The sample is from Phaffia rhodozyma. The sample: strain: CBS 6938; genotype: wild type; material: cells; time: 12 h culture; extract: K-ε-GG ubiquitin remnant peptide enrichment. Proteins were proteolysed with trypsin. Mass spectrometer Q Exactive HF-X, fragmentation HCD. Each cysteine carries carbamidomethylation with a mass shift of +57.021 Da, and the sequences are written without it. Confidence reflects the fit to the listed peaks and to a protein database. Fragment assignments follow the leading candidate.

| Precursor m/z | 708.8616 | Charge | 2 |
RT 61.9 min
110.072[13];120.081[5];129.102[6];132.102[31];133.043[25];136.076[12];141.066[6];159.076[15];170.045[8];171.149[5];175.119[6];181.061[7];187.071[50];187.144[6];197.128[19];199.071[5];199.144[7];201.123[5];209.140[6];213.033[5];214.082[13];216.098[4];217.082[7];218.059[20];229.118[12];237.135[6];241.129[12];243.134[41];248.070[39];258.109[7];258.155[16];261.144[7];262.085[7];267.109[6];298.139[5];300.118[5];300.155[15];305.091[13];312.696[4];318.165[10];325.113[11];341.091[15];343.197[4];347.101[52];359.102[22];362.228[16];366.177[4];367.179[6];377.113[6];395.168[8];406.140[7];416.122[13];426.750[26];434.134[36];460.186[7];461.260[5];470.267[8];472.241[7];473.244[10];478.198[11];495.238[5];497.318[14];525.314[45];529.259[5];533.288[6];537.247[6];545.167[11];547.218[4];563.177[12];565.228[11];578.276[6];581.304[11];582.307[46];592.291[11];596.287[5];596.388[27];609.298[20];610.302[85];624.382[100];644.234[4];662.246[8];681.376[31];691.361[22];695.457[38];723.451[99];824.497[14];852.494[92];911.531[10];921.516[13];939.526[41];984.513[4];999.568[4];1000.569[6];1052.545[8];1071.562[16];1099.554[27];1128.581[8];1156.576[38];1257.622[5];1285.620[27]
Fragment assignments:
m/z 132.102: y1
m/z 261.144: y2
m/z 318.165: y3
m/z 478.198: y4
m/z 565.228: y5
m/z 258.155: b2
m/z 525.314: b5
m/z 624.382: b6
m/z 312.696: b6²⁺
m/z 723.451: b7
m/z 362.228: b7²⁺
m/z 852.494: b8
m/z 426.750: b8²⁺
m/z 939.526: b9
m/z 470.267: b9²⁺
m/z 1099.554: b10
m/z 1156.576: b11
m/z 1285.620: b12
m/z 243.134: y2-H2O
m/z 300.155: y3-H2O
m/z 460.186: y4-H2O
m/z 547.218: y5-H2O
m/z 241.129: b2-NH3
m/z 921.516: b9-H2O
m/z 461.260: b9-H2O²⁺
m/z 497.318: a5
m/z 596.388: a6
m/z 695.457: a7
m/z 824.497: a8
m/z 911.531: a9
m/z 1071.562: a10
m/z 1128.581: a11
m/z 1257.622: a12
m/z 159.076: internal-GE-CO
m/z 171.149: internal-VV-CO
m/z 187.071: internal-GE
m/z 199.071: internal-ES-H2O
m/z 199.144: internal-VV
m/z 201.123: internal-VE-CO
m/z 217.082: internal-ES
m/z 218.059: internal-CG
m/z 229.118: internal-VE
m/z 248.070: internal-SC
m/z 305.091: internal-SCG
m/z 347.101: internal-CGE
m/z 359.102: internal-ESC-H2O
m/z 377.113: internal-ESC
m/z 434.134: internal-ESCG
m/z 133.043: immonium C(cam)
Peptide call: TRGPIVVESCGEI
Assignment confidence: firm, 99%
Alternatives: none close
Mods: only the fixed ones; Chemical formula: C59H101N17O21S; Calculated mass: 1415.7079 Da; Species: Phaffia rhodozyma; Measured neutral mass: 1415.709 Da; Order not shown by the fragments: T1-R2, G3-I5